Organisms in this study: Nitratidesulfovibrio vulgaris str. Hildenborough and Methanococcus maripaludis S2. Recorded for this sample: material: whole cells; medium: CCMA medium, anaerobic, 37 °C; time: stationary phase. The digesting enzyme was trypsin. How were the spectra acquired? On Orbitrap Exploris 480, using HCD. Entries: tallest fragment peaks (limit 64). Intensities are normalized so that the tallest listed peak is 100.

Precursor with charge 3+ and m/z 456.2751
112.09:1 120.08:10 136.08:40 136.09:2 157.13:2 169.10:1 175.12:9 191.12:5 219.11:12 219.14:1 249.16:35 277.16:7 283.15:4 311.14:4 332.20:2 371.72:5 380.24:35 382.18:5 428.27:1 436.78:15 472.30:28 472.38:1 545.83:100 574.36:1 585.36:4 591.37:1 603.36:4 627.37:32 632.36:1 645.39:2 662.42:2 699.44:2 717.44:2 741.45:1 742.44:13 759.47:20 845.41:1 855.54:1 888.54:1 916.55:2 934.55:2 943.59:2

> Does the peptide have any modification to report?
No modification to report.

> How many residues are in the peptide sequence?
11 amino acid residues.

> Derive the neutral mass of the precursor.
Computed: 1365.803 Da. Method: (m/z − 1.00728) × 3.

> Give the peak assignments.
175.12: y1 +R, 662.42: y5, 759.47: y6 +P, 380.24: y6(2+), 436.78: y7(2+) +L, 943.59: y8 +A, 472.30: y8(2+), 545.83: y9(2+) +F, 627.37: y10(2+) +Y, 277.16: b2 +LY, 645.39: y5-NH3, 742.44: y6-NH3, 371.72: y6-NH3(2+), 428.27: y7-NH3(2+), 249.16: a2, 169.10: PA internal, 191.12: FA-CO internal, 219.11: FA internal, 283.15: YF-CO internal, 311.14: YF internal, 332.20: FAL internal, 382.18: YFA internal, 585.36: PAFLR internal, 112.09: immonium R-NH3, 120.08: immonium F, 136.08: immonium Y

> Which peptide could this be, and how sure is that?
LYFALPAFLRR
Confidence: 0.99

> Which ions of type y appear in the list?
y1, y5, y6, y7, y8, y9 and y10.